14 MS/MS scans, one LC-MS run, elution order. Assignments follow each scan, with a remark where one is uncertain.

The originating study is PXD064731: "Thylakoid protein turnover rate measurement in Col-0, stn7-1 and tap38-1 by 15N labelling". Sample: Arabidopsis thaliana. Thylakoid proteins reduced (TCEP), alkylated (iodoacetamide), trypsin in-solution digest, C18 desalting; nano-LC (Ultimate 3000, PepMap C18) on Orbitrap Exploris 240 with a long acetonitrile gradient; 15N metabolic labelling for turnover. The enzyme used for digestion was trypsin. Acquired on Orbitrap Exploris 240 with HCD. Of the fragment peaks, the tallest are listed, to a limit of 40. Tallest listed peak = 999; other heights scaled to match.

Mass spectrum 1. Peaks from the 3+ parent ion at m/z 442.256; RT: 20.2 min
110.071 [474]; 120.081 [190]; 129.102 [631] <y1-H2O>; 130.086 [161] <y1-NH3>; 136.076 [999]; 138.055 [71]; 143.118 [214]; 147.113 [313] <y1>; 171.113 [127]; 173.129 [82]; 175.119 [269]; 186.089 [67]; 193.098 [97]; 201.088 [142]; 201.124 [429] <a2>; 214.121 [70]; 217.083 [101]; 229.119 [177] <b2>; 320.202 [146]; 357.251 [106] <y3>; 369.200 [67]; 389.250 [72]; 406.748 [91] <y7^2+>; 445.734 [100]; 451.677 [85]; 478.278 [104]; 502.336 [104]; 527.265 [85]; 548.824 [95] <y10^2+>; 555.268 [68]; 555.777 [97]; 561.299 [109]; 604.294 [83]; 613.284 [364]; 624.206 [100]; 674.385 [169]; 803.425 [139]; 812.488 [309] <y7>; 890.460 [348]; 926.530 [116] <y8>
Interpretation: VEAVNPTKEPLK
Certainty: high
Formula: C59H101N15O19 | Theoretical neutral mass: 1323.7398 Da | Residues whose order the peaks leave open: V1-E2, A3-V4, P6-E9, P10-L11

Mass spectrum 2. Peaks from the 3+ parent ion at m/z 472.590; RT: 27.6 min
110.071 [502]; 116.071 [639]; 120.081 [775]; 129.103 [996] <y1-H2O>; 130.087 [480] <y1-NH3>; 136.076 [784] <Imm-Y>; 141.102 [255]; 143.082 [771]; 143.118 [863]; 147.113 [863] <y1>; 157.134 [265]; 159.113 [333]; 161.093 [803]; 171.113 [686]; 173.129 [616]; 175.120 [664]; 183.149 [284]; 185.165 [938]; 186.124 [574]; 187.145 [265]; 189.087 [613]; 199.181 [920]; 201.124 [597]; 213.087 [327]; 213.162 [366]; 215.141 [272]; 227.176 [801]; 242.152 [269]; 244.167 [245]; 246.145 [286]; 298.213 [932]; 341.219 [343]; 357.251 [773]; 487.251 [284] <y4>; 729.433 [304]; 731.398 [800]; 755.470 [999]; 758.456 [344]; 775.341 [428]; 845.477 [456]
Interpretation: KALQLPDYPDQK
Certainty: low

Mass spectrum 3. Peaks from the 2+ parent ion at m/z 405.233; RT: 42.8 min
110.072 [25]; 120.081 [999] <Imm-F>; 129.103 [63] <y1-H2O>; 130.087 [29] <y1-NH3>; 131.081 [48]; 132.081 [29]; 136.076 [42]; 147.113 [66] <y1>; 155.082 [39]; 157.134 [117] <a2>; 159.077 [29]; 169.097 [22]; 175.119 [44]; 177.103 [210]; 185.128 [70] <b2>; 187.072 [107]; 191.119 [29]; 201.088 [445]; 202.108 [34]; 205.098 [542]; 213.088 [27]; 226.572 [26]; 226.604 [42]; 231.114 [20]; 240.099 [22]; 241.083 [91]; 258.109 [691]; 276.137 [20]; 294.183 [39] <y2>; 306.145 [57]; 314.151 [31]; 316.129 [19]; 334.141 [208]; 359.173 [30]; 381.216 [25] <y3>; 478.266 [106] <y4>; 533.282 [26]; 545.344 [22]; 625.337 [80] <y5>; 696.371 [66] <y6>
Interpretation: LAFPSFK
Certainty: very high
Formula: C41H60N8O9 | Theoretical neutral mass: 808.4483 Da | Residues whose order the peaks leave open: none

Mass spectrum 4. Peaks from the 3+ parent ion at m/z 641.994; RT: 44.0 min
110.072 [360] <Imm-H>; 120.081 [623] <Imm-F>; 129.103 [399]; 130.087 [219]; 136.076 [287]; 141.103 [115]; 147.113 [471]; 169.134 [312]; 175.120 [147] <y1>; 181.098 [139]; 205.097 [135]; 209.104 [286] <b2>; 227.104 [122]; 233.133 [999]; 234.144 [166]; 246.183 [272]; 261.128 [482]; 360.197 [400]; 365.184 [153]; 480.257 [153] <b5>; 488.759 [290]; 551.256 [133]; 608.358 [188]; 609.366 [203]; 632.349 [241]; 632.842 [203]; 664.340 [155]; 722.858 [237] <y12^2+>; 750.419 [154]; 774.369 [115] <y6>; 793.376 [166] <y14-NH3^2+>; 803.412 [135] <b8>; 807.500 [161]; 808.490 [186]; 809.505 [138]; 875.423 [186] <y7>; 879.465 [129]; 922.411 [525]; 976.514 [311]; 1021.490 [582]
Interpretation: HAISAPPEVFTFMHSPR
Certainty: high
Formula: C88H130N24O23S | Theoretical neutral mass: 1922.9461 Da | Residues whose order the peaks leave open: H1-A2, I3-A5, P6-E8, V9-F10, F12-P16
Another precursor seems to contribute: M(+15.99)LVEELADMSK, charge 2, m/z 641.31; its peaks: y1 147.113, y2 234.144, b2 261.128, b3 360.197, y3 365.184, y6 664.340, y9 1021.490

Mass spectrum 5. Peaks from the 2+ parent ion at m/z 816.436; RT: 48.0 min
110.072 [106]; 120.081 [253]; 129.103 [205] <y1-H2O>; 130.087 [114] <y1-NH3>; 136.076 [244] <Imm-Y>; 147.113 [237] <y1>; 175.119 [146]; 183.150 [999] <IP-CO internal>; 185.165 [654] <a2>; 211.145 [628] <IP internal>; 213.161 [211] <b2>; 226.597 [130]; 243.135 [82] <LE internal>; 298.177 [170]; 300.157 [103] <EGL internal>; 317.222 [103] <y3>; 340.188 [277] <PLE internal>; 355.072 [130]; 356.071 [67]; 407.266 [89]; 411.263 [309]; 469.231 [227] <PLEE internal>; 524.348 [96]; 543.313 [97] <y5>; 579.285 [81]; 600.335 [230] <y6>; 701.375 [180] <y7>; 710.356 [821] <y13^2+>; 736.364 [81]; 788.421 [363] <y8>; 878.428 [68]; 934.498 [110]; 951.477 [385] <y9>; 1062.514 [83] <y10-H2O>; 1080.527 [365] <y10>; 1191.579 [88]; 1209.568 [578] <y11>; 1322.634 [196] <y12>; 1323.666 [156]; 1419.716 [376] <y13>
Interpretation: VIPLEEYSTGPEGLK
Certainty: very high
Formula: C74H118N16O25 | Theoretical neutral mass: 1630.8454 Da | Residues whose order the peaks leave open: V1-I2, P11-E12, G13-L14

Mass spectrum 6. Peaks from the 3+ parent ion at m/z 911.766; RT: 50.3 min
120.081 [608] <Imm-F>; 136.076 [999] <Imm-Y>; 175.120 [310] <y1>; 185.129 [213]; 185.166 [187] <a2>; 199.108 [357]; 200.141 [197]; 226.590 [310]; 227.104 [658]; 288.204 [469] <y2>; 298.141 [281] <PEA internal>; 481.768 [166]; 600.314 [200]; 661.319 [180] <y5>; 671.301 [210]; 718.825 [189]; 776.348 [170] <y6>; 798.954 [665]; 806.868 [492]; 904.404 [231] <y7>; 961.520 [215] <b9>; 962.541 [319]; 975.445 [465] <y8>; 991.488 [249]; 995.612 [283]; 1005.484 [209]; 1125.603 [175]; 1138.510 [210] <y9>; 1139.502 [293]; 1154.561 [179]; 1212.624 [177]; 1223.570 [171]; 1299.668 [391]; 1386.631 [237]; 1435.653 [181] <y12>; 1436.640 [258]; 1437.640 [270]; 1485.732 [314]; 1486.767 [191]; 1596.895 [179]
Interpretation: VLRPGGYFAYSSPEAYAQDEEDLR
Certainty: high
Formula: C122H177N31O41 | Theoretical neutral mass: 2732.2718 Da | Residues whose order the peaks leave open: V1-A9, Y10-S12, P13-A15, E20-D22

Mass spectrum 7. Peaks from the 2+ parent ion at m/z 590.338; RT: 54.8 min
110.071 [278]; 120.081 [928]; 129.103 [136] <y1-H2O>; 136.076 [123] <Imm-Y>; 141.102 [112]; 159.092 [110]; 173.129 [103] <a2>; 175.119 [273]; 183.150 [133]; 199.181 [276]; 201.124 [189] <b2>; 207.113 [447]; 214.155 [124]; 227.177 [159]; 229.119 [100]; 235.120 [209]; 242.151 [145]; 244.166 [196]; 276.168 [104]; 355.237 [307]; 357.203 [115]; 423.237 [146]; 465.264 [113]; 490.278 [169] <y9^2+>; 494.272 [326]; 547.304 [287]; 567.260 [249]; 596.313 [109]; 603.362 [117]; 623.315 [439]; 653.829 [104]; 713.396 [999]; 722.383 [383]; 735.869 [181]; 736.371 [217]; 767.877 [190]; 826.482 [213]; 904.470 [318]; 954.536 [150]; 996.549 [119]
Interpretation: LSIGTYLLDGK
Certainty: low

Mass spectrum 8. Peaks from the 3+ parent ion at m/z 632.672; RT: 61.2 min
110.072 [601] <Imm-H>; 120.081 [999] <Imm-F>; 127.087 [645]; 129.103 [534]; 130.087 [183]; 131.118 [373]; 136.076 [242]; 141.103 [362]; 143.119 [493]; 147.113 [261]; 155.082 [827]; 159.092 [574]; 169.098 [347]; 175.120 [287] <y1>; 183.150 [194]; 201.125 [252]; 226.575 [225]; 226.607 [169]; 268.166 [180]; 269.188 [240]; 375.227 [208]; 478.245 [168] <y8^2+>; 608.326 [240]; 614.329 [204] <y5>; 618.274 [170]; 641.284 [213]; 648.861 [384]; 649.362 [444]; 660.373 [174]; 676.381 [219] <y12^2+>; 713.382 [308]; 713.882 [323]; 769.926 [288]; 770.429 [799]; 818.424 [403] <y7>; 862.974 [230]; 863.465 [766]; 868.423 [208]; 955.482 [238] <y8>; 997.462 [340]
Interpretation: AGTSEVVALLHGFPDNIR
Certainty: high
Formula: C84H134N24O26 | Theoretical neutral mass: 1894.9901 Da | Residues whose order the peaks leave open: A1-V6, V7-L10, G12-F13, P14-I17

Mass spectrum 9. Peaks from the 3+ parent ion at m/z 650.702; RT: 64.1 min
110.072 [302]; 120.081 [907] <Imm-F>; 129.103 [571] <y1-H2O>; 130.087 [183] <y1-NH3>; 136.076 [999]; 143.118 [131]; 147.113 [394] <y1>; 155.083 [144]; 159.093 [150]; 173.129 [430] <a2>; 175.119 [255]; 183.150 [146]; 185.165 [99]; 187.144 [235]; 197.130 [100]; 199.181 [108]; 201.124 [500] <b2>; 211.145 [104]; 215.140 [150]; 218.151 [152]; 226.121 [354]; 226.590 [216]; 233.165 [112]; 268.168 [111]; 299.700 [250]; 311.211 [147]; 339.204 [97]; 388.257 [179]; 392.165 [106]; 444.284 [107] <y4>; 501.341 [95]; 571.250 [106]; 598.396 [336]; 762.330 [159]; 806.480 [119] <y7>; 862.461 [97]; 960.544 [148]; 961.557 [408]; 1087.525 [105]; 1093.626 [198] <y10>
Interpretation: LSDDSLLLSSISFKPSLK
Certainty: high
Formula: C88H148N20O29 | Theoretical neutral mass: 1949.0721 Da | Residues whose order the peaks leave open: L1-S2, D3-L8, S9-I11, S12-K14, P15-L17

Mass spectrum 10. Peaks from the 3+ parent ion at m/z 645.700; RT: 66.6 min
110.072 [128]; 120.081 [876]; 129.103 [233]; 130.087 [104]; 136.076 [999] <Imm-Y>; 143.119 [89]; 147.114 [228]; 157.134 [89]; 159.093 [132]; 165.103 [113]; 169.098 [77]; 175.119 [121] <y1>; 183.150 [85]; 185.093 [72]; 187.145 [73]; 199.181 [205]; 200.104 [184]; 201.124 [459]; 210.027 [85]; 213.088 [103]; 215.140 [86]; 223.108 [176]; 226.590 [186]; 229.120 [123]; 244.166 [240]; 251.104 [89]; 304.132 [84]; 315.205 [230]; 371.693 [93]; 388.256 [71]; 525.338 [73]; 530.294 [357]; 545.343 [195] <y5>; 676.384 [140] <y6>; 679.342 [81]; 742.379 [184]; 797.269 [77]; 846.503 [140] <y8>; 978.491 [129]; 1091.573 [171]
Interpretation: KIDLVYGGGSVGLMGLISR
Certainty: low

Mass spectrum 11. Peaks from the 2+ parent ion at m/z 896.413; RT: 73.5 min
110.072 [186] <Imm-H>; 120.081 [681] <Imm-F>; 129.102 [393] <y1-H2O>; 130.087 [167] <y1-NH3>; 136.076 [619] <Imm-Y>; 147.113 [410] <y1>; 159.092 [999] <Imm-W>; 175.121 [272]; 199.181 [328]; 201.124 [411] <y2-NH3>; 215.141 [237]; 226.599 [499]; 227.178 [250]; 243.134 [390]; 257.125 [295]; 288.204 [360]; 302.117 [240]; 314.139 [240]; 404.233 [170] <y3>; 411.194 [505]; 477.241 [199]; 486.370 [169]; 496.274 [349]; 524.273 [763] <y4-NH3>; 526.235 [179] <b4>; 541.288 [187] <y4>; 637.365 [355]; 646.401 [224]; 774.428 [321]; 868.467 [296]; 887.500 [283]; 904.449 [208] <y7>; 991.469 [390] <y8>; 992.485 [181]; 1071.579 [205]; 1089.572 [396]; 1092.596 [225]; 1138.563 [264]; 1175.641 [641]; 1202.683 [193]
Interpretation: (-17.03)-QLWDQFSAYEHWAK
Certainty: high
Formula: C86H110N20O23 | Theoretical neutral mass: 1790.8053 Da | Residues whose order the peaks leave open: Q1-D4, Q5-F6, A8-E10, W12-A13

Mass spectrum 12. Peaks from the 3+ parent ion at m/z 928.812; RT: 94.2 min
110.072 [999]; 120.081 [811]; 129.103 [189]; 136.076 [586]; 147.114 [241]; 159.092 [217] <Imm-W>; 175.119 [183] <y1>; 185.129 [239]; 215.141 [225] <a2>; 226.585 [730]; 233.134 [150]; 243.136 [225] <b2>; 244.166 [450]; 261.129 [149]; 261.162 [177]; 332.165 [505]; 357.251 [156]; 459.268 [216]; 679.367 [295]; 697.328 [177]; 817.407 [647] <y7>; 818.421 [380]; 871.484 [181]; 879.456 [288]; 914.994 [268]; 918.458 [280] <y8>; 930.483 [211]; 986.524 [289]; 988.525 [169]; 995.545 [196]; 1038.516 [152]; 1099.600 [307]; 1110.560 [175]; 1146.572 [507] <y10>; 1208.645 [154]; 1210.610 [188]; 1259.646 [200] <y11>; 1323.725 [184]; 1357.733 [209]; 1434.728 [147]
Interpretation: ELVSTWPEDLQNLIDLTPDETISR
Certainty: high
Formula: C122H194N30O44 | Theoretical neutral mass: 2783.3865 Da | Residues whose order the peaks leave open: E1-L2, V3-L13, D15-L16, P18-S23

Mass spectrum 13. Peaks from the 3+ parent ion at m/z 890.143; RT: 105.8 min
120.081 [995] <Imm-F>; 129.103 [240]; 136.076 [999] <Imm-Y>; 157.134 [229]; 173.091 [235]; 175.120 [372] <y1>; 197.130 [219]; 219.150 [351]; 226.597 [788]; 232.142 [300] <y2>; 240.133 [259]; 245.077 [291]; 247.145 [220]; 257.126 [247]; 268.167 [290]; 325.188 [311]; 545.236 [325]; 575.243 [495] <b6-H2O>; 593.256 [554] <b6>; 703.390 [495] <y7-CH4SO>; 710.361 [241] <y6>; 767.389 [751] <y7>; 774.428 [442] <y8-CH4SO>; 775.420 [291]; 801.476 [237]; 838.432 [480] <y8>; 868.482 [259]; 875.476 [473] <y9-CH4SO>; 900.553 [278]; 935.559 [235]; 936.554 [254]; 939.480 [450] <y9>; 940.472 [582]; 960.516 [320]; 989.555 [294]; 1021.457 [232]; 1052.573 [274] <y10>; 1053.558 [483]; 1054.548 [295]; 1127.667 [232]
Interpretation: YGDGTVPLSLSLGALTAITAGFAM(+15.99)IGR
Certainty: high
Formula: C119H194N30O37S | Theoretical neutral mass: 2667.3942 Da | Residues whose order the peaks leave open: Y1-V6, P7-A17, F22-I25

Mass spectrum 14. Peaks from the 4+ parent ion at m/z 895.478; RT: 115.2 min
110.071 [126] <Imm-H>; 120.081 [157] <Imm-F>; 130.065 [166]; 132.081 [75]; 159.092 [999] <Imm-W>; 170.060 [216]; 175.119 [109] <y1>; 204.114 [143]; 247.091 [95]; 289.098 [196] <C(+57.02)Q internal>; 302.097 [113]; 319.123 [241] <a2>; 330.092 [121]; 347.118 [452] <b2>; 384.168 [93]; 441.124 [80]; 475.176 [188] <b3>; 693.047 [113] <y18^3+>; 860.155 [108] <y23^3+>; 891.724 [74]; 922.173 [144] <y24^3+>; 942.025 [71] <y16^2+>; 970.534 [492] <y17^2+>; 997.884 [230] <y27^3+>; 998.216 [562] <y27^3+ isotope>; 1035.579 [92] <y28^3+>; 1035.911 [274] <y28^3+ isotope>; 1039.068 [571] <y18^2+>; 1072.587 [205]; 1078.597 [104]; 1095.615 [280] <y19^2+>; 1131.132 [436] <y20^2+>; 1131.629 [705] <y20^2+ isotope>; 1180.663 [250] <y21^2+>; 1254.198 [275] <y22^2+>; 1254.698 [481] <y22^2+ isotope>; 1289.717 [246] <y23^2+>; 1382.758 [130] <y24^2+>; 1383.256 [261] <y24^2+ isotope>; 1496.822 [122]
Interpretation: WC(+57.02)QLGGLWAFVALHGAFALIGFMLRQFELAR
Certainty: high
Formula: C171H252N44O37S2 | Theoretical neutral mass: 3577.8631 Da | Residues whose order the peaks leave open: W1-C2, G5-L7, A16-A30